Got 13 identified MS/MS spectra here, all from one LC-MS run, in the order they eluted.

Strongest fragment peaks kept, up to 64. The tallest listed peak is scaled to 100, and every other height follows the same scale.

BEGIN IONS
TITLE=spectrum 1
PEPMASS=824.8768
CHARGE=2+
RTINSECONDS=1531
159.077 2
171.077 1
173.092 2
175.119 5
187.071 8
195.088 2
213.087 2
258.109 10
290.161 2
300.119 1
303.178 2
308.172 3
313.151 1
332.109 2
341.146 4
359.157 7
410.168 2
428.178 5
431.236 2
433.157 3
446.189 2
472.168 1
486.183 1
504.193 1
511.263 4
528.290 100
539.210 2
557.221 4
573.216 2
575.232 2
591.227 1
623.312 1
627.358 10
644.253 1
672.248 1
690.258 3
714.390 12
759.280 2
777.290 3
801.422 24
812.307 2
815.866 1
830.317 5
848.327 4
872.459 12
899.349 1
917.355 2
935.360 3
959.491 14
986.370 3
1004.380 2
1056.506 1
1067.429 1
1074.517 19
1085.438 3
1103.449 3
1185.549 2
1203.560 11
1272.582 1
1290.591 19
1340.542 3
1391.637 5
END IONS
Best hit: DAATSEDSASSVPQQR
Confidence: 99%
Explained peaks:
- a2, 159.077
- internal AT, 173.092
- y1, 175.119
- b2, 187.071
- b3, 258.109
- y2, 303.178
- internal SED, 332.109
- b4-H2O, 341.146
- b4, 359.157
- b5-H2O, 428.178
- y3, 431.236
- internal TSED, 433.157
- b5, 446.189
- y4-NH3, 511.263
- y4, 528.290
- b6-H2O, 557.221
- b6, 575.232
- y5, 627.358
- b7-H2O, 672.248
- b7, 690.258
- y6, 714.390
- b8-H2O, 759.280
- b8, 777.290
- y7, 801.422
- parent-H2O++, 815.866
- b9-H2O, 830.317
- b9, 848.327
- y8, 872.459
- b10-H2O, 917.355
- b10, 935.360
- y9, 959.491
- b11-H2O, 1004.380
- y10-H2O, 1056.506
- y10, 1074.517
- b12-H2O, 1103.449
- y11-H2O, 1185.549
- y11, 1203.560
- y12-H2O, 1272.582
- y12, 1290.591
- y13, 1391.637

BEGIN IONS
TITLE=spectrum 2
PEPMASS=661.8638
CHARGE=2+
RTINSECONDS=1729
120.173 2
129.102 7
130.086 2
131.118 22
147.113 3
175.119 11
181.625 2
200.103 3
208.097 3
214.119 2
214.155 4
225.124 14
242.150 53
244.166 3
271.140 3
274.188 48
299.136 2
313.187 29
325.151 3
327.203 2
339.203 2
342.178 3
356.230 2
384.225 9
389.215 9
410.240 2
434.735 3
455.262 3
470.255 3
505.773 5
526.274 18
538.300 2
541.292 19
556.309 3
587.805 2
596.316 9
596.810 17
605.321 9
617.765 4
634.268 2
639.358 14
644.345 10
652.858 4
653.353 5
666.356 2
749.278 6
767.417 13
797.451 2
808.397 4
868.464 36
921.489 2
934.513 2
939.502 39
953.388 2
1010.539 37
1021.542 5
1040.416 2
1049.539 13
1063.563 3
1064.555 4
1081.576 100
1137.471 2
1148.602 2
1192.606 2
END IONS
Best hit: LQAAATQLHDVR
Confidence: 99%
Explained peaks:
- y1, 175.119
- internal QA, 200.103
- internal AAA, 214.119
- a2, 214.155
- b2-NH3, 225.124
- b2, 242.150
- internal QAA, 271.140
- y2, 274.188
- b3, 313.187
- internal QAAA, 342.178
- a4, 356.230
- b4, 384.225
- y3, 389.215
- y7++, 434.735
- b5, 455.262
- y8++, 470.255
- y9++, 505.773
- y4, 526.274
- b6-H2O, 538.300
- y10++, 541.292
- b6, 556.309
- y11-H2O++, 596.316
- y11-NH3++, 596.810
- y11++, 605.321
- y5, 639.358
- parent-H2O++, 652.858
- parent-NH3++, 653.353
- b7-H2O, 666.356
- y6, 767.417
- b8, 797.451
- y7, 868.464
- y8-H2O, 921.489
- b9, 934.513
- y8, 939.502
- y9, 1010.539
- a10, 1021.542
- b10, 1049.539
- y10-H2O, 1063.563
- y10-NH3, 1064.555
- y10, 1081.576
- b11, 1148.602
- y11-NH3, 1192.606

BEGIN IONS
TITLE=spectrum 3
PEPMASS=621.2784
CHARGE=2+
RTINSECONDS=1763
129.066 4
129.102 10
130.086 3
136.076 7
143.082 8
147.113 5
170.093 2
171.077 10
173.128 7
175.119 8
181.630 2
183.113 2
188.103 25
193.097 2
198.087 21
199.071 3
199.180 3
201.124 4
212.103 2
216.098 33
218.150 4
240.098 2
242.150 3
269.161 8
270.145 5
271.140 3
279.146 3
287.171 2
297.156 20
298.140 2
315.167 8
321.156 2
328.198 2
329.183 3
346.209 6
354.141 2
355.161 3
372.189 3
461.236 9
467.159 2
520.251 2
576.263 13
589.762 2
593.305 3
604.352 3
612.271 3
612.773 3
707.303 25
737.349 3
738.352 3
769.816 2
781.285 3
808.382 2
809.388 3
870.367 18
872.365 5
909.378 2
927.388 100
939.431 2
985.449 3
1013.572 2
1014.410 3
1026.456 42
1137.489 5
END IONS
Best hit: NTVGYMDDQAK
Confidence: 99%
Explained peaks:
- y1-H2O, 129.102
- y1-NH3, 130.086
- Imm-Y, 136.076
- y1, 147.113
- a2, 188.103
- b2-H2O, 198.087
- b2-NH3, 199.071
- y2-NH3, 201.124
- b2, 216.098
- y2, 218.150
- a3, 287.171
- b3-H2O, 297.156
- b3-NH3, 298.140
- b3, 315.167
- y3-H2O, 328.198
- y3-NH3, 329.183
- y3, 346.209
- b4-NH3, 355.161
- b4, 372.189
- y4, 461.236
- internal GYMD, 467.159
- y5, 576.263
- parent-H2O++, 612.271
- parent-H2O++ isotope, 612.773
- y6, 707.303
- y7, 870.367
- y8-H2O, 909.378
- y8, 927.388
- y9, 1026.456

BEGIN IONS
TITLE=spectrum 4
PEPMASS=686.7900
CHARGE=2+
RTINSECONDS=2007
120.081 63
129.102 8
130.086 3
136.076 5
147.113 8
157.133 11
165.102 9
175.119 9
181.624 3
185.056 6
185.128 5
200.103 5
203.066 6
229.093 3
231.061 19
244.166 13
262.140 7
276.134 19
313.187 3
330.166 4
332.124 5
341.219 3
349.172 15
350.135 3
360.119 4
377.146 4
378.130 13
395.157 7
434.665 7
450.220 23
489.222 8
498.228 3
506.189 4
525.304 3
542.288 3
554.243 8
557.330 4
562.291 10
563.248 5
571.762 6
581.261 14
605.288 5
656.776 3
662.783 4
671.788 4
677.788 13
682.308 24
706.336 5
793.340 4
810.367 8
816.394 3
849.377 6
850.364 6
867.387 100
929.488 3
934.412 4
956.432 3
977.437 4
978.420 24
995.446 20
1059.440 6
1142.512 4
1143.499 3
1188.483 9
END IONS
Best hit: DDFQGQTMTSDK
Confidence: 99%
Explained peaks:
- Imm-F, 120.081
- y1-H2O, 129.102
- y1-NH3, 130.086
- y1, 147.113
- a2, 203.066
- b2, 231.061
- y2, 262.140
- internal FQ, 276.134
- y3, 349.172
- a3, 350.135
- b3-H2O, 360.119
- b3, 378.130
- y4, 450.220
- y9-H2O++, 489.222
- y9++, 498.228
- b4, 506.189
- y5-H2O, 563.248
- y10++, 571.762
- y5, 581.261
- parent-H2O++, 677.788
- y6, 682.308
- y7-NH3, 793.340
- y7, 810.367
- y8-H2O, 849.377
- y8-NH3, 850.364
- y8, 867.387
- y9-H2O, 977.437
- y9-NH3, 978.420
- y9, 995.446
- y10, 1142.512

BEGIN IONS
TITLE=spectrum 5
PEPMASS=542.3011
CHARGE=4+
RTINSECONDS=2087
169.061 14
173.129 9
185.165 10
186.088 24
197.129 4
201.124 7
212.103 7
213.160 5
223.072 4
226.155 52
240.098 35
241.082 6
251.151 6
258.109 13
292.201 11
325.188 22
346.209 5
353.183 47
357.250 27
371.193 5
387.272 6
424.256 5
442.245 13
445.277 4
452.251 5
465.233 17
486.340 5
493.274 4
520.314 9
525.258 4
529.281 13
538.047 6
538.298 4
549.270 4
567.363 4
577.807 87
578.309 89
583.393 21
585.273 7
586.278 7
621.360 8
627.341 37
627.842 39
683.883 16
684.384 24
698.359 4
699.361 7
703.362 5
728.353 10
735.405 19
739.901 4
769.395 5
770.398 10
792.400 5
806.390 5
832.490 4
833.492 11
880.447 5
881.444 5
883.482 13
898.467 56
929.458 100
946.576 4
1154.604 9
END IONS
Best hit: IRVPTKEEEEEDKPVVIR
Confidence: 90%
Explained peaks:
- y5++, 292.201
- y3, 387.272
- y4, 486.340
- parent-NH3++++, 538.047
- parent-NH3++++ isotope, 538.298
- b5, 567.363
- y5, 583.393
- b12++, 728.353
- b13++, 792.400
Probable co-eluting peptide: GQYNTYPIK, 2+, precursor 542.28. Ions: b2 186.088, y3 357.250, y4 520.314, y5 621.360, y6 735.405, y7 898.467

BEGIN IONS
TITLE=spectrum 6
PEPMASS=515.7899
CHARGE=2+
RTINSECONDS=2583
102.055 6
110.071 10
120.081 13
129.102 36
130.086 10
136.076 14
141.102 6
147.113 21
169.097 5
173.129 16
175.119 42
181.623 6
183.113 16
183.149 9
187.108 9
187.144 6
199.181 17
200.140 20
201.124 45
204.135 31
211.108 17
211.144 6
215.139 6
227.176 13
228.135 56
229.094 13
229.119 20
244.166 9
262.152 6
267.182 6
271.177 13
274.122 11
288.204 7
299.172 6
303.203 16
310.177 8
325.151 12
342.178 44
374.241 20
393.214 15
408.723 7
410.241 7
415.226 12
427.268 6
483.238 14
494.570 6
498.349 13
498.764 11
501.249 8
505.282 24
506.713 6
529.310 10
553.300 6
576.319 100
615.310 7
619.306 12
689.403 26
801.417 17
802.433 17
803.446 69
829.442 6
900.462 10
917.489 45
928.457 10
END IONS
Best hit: INNIAMAVGK
Confidence: 99%
Explained peaks:
- y1-H2O, 129.102
- y1-NH3, 130.086
- y1, 147.113
- y2-NH3, 187.108
- a2, 200.140
- y2, 204.135
- b2-NH3, 211.108
- b2, 228.135
- internal NN, 229.094
- internal AMA, 274.122
- internal NIA, 299.172
- y3, 303.203
- b3-NH3, 325.151
- b3, 342.178
- y4, 374.241
- y5, 505.282
- y6, 576.319
- y7, 689.403
- y8, 803.446
- y9-NH3, 900.462
- y9, 917.489

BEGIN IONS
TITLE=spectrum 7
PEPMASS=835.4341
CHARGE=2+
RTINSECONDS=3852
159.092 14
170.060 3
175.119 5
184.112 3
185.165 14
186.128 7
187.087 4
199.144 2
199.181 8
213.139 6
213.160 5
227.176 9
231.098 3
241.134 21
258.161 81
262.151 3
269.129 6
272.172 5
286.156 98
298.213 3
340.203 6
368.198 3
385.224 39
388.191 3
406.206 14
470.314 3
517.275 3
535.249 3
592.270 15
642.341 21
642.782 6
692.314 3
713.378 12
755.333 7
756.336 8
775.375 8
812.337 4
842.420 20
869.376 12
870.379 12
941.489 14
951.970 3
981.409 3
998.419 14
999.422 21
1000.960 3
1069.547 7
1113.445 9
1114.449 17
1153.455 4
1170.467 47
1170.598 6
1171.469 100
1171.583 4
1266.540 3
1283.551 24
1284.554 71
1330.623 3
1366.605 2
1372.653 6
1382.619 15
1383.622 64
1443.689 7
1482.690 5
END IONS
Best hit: LLASDTQVEAPC(cam)LPR
Confidence: 90%
Explained peaks:
- y1, 175.119
- a2, 199.181
- b2, 227.176
- y2, 272.172
- b3, 298.213
- y5, 642.341
- y6, 713.378
- y7, 842.420
- y8, 941.489
- y9, 1069.547
- y10, 1170.598
- y12, 1372.653
- y13, 1443.689

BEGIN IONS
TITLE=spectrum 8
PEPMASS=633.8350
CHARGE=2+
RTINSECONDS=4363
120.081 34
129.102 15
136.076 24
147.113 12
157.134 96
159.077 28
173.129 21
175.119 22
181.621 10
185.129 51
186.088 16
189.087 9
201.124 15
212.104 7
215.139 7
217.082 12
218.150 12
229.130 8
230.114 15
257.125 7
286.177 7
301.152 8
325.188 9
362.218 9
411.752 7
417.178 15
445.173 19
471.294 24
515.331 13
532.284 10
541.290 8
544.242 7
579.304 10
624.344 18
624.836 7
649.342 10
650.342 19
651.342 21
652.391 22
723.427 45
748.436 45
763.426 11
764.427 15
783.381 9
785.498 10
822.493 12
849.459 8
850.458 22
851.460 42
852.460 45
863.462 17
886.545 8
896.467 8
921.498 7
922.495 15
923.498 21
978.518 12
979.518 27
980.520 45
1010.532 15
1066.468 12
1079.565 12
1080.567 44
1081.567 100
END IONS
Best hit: (pyro)-QADFVAHNILR
Confidence: 99%
Explained peaks:
- Imm-F, 120.081
- y1, 175.119
- y6++, 362.218
- y7++, 411.752
- a4, 417.178
- b4, 445.173
- y4, 515.331
- b5, 544.242
- y5, 652.391
- y6, 723.427
- y7, 822.493

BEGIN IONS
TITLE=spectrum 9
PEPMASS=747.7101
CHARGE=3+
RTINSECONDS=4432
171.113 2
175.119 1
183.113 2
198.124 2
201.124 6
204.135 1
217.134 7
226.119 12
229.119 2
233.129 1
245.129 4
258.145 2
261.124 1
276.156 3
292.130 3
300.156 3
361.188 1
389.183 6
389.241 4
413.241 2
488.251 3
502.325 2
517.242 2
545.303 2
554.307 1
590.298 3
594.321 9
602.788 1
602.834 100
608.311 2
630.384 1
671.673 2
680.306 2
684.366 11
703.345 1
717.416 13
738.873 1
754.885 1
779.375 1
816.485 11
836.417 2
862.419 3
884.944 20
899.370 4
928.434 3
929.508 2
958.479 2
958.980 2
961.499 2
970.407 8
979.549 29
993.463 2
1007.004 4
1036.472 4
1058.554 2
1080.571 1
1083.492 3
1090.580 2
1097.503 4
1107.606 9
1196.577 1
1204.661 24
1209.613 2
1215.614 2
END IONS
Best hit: EVPFPYEAVEGYKQESALGK
Confidence: 90%
Explained peaks:
- a2, 201.124
- y2, 204.135
- b2, 229.119
- y18+++, 671.673
- y14++, 754.885
- y15++, 836.417
- y16++, 884.944
- y17++, 958.479
- y17++ isotope, 958.980
- y18++, 1007.004
- y10, 1080.571
- y11, 1209.613
Probable co-eluting peptide: AGYPQYVSQILEK, 2+, precursor 748.40. Ions: y2 276.156, b3 292.130, b4 389.183, y3 389.241, y4 502.325, b5 517.242, y5 630.384, b6 680.306, y6 717.416, b7 779.375, y7 816.485, y8 979.549, y9 1107.606, y10 1204.661

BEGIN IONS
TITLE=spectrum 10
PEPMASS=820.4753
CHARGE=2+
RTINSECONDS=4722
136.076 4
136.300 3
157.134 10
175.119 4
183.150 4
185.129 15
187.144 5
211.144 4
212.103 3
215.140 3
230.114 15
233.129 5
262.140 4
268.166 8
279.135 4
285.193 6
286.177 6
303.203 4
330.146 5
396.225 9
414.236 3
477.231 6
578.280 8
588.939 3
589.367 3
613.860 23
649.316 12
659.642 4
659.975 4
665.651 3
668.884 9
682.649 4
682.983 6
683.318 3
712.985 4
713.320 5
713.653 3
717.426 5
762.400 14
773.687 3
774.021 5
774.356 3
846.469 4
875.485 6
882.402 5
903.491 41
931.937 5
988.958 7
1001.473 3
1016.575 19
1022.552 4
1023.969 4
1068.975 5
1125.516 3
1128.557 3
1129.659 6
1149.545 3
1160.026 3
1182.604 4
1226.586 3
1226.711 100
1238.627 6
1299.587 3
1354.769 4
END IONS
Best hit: ALTQPLLGEQSLLTR
Confidence: 99%
Explained peaks:
- a2, 157.134
- y1, 175.119
- internal PL-CO, 183.150
- b2, 185.129
- internal LT-CO, 187.144
- internal PL, 211.144
- internal TQ-H2O, 212.103
- internal LT, 215.140
- internal TQ, 230.114
- b3-H2O, 268.166
- b3, 286.177
- b4-H2O, 396.225
- b4, 414.236
- y5, 589.367
- y11++, 613.860
- y12-H2O++, 668.884
- y6, 717.426
- y7, 846.469
- y8, 903.491
- y9, 1016.575
- y10, 1129.659
- y11, 1226.711
- y12, 1354.769
Probable co-eluting peptide: SNNTSKPSHSVDAHTAEVNC(cam)LSFNPYSEFILATGSADK, 5+, precursor 819.99. Ions: y2 262.140, y5 477.231, y6 578.280, y7 649.316, y8 762.400, y9 875.485, y10 1022.552, y12 1238.627

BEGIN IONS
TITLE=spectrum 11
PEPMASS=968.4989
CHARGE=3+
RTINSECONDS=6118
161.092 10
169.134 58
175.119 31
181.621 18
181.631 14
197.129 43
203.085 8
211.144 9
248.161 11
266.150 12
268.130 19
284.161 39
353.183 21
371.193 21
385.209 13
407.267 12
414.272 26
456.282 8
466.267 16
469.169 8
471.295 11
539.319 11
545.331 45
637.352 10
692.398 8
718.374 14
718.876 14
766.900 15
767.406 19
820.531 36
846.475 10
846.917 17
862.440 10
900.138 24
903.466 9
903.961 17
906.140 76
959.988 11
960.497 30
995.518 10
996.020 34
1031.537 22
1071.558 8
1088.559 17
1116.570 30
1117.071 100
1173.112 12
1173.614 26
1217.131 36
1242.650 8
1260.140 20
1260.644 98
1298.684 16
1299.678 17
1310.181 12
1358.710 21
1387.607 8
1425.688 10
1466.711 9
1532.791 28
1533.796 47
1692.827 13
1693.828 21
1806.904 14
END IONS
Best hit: STPVSSIGNAALLC(cam)PHGGLMFTFPSLTK
Confidence: 99%
Explained peaks:
- a2, 161.092
- y2, 248.161
- internal PVS-H2O, 266.150
- b3-H2O, 268.130
- internal PVS, 284.161
- internal PVSS, 371.193
- b4, 385.209
- y5, 545.331
- y6, 692.398
- y13++, 718.374
- y13++ isotope, 718.876
- y14++, 766.900
- y14++ isotope, 767.406
- y15++, 846.917
- y16++, 903.466
- y16++ isotope, 903.961
- y18++, 995.518
- y9, 1071.558
- y21++, 1116.570
- y22++, 1173.112
- y22++ isotope, 1173.614
- y24++, 1260.140
- y12, 1298.684
- y12 isotope, 1299.678
- y14, 1532.791
- y14 isotope, 1533.796
- y15, 1692.827
- y15 isotope, 1693.828

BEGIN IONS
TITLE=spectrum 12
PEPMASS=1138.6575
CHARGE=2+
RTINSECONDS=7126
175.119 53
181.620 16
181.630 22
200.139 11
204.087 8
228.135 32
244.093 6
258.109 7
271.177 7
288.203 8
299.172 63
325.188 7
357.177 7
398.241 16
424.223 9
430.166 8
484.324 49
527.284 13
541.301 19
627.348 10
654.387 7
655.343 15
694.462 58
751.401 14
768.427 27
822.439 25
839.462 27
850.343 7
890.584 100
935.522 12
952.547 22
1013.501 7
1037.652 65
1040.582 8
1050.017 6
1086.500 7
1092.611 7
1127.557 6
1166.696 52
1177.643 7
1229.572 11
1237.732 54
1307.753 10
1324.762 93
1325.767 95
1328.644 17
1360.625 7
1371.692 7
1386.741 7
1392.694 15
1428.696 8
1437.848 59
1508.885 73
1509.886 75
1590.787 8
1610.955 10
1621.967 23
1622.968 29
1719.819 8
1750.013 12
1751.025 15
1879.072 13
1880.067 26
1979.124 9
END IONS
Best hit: NLAVEQLALSAEFPVPLPVLR
Confidence: 99%
Explained peaks:
- y1, 175.119
- a2, 200.139
- b2, 228.135
- internal EQ, 258.109
- a3, 271.177
- y2, 288.203
- b3, 299.172
- internal VEQ, 357.177
- b4, 398.241
- y4, 484.324
- b5, 527.284
- a6, 627.348
- b6, 655.343
- y6, 694.462
- b7-NH3, 751.401
- b7, 768.427
- b8-NH3, 822.439
- b8, 839.462
- y8, 890.584
- b9-NH3, 935.522
- b9, 952.547
- y9, 1037.652
- b11-H2O, 1092.611
- y10, 1166.696
- y11, 1237.732
- y12, 1324.762
- y12 isotope, 1325.767
- y13, 1437.848
- y14, 1508.885
- y14 isotope, 1509.886
- y15, 1621.967
- y15 isotope, 1622.968
- y17, 1879.072
- y17 isotope, 1880.067

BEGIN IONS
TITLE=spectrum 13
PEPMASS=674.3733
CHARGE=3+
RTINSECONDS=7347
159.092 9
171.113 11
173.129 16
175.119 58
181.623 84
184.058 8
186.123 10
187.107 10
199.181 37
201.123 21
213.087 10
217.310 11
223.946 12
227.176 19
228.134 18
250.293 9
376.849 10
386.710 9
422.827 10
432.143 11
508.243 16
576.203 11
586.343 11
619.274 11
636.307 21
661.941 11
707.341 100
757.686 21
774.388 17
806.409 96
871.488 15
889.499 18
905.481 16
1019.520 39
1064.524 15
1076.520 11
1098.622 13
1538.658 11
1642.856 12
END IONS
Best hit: LLETVLGYINVVAQTMEK
Confidence: 90%
Explained peaks:
- internal LG, 171.113
- internal TV-CO, 173.129
- a2, 199.181
- internal TV, 201.123
- b2, 227.176
- internal IN, 228.134
- y4, 508.243
- y5-NH3, 619.274
- y5, 636.307
- y6, 707.341
- y7, 806.409
- b8-H2O, 871.488
- b8, 889.499
- y8, 905.481
- y9, 1019.520
- b10-H2O, 1098.622

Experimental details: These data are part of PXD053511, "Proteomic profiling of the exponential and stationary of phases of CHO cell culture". Derived from Cricetulus griseus. Conditions of this sample: strain: CHO-K1GS (non-antibody producing); material: cell pellet; medium: CD FortiCHO with 4 mM L-glutamine; treatment: cycloheximide before harvest; dose: 100 µg/ml for 5 min; time: 96 h (exponential phase). The protease used was trypsin. Spectra from Orbitrap Eclipse, fragmentation method HCD.